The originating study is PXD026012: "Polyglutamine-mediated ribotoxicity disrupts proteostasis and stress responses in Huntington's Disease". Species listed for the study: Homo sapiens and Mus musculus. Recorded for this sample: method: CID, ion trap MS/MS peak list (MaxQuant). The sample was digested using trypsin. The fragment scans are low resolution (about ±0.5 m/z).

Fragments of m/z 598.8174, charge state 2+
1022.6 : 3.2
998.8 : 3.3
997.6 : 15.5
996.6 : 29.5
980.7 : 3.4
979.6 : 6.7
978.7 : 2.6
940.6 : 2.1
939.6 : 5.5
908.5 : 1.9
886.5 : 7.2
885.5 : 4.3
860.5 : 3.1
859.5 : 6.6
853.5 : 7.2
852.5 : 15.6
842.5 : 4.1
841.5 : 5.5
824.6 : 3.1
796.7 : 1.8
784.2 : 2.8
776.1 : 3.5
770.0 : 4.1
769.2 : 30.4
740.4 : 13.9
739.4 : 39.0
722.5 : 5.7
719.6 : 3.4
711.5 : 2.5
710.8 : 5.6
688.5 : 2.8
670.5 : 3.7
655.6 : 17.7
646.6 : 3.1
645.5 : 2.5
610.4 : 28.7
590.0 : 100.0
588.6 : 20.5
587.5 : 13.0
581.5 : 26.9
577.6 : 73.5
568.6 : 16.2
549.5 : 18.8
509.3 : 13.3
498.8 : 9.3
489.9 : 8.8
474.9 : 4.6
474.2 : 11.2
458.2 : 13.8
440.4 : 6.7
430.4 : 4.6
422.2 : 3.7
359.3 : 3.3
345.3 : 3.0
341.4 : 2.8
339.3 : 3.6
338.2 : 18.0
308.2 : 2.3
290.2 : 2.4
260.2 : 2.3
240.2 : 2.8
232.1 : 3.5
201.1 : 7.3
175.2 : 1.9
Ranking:
1) VTGSLETK[Carbamyl]YR [90%]
Mods: carbamylation on K8
Chemical formula: C51H85N15O18
Calculated monoisotopic mass: 1195.6197 Da
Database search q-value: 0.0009
Annotation:
175.2 → y1
201.1 → b2
240.2 → b3-H2O
338.2 → y2
345.3 → b4
440.4 → b5-H2O
458.2 → b5
489.9 → y8-H2O^2+
498.8 → y8^2+
509.3 → y3
549.5 → y9^2+
587.5 → b6
590.0 → prec-H2O^2+
610.4 → y4
670.5 → b7-H2O
688.5 → b7
722.5 → y5-NH3
739.4 → y5
740.4 → y5 isotope
841.5 → b8-H2O
852.5 → y6
853.5 → y6 isotope
859.5 → b8
860.5 → b8 isotope
939.6 → y7
940.6 → y7 isotope
979.6 → y8-NH3
980.7 → y8-NH3 isotope
996.6 → y8
997.6 → y8 isotope
1022.6 → b9